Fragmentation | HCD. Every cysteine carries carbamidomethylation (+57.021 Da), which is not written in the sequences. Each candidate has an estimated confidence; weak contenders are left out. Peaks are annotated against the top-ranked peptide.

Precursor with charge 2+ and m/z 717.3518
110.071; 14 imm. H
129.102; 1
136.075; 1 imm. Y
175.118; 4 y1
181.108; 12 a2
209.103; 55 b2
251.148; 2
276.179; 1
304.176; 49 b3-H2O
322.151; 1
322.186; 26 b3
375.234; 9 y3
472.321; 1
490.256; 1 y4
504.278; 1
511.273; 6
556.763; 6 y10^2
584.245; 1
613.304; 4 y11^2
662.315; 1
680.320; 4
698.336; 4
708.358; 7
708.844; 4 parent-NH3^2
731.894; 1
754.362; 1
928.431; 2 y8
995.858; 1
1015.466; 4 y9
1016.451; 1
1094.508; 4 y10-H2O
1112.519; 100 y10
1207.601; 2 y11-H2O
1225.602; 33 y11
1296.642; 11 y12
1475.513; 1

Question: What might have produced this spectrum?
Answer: HALPSSSYTDLSR
Confidence: confident
Also possible: none close